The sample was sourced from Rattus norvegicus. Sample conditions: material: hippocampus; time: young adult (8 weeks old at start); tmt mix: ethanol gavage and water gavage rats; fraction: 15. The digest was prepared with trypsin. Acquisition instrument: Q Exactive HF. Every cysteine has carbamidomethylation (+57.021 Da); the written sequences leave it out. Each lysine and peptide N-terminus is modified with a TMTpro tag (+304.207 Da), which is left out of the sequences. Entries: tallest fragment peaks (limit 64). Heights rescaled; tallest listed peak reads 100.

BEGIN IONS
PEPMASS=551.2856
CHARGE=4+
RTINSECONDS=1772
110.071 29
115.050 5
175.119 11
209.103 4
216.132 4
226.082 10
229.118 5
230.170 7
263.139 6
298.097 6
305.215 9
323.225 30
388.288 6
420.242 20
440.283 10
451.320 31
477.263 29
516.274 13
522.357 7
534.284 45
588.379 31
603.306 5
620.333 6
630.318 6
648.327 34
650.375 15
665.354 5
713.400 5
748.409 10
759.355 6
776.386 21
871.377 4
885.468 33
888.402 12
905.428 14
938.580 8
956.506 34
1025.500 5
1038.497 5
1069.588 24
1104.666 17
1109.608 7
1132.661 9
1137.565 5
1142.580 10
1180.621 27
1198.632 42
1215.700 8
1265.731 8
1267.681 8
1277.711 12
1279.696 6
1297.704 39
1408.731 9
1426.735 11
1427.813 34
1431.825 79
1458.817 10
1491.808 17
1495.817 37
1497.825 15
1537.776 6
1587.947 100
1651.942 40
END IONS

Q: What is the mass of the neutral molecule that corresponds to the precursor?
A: By the relation M = (m/z − 1.00728) × 4, M is 2201.113 Da.

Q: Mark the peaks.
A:
451.32: y1+
588.38: y2+
748.41: y3+
885.47: y4+
956.51: y5+
1069.59: y6+
1198.63: y7+
1297.70: y8+
1426.74: y9+
420.24: b1+
477.26: b2+
534.28: b3+
648.33: b4+
776.39: b5+
905.43: b6+
1180.62: y7-H2O+
1279.70: y8-H2O+
1408.73: y9-H2O+
1537.78: y10-NH3+
516.27: b3-H2O+
630.32: b4-H2O+
759.36: b5-NH3+
888.40: b6-NH3+
620.33: a4+
115.05: int GG
209.10: int AH
229.12: int EV
298.10: int HC
110.07: Imm-H
305.22: whole tag

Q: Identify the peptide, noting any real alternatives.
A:
* N(deam)GGNQEVEIAHCHK (confidence 99%)

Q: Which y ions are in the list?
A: y1, y2, y3, y4, y5, y6, y7, y8 and y9.

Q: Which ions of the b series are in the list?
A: b1, b2, b3, b4, b5 and b6.

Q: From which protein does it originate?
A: cAMP-dependent protein kinase type II-alpha regulatory subunit (Prkar2a, P12368), residues 316 to 329.

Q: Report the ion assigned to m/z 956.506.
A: m/z 956.506: y5+, the last 5 residues (AHCHK), charge 1+.